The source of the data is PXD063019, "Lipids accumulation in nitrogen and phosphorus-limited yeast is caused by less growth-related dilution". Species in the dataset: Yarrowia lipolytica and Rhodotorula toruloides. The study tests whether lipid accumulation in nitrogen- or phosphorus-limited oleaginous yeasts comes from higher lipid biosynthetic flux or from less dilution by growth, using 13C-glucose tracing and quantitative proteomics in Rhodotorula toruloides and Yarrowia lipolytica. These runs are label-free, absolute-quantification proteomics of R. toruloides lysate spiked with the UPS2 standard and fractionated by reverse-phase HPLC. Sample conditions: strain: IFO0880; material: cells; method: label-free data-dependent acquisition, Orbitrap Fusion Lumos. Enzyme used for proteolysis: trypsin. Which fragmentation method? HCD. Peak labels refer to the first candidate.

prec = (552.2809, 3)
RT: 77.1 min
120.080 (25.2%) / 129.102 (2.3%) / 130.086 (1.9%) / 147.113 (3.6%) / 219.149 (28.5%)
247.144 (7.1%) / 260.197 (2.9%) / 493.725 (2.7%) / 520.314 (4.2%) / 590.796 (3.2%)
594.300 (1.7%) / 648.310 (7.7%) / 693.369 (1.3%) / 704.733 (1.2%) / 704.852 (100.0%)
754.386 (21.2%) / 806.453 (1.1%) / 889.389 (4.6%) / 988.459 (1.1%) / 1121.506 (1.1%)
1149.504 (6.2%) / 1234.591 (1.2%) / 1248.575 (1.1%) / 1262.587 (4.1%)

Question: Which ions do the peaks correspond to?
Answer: 147.113 (y1+); 260.197 (y2+); 520.314 (y4+); 590.796 (y8++); 648.310 (y9++); 704.852 (y10++); 754.386 (y11++); 247.144 (b2+); 129.102 (y1-H2O+); 130.086 (y1-NH3+); 219.149 (a2+); 120.080 (imm F)

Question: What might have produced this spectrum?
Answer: FVLDRFC[Nethylmaleimide]EPYLK
Confidence: almost certain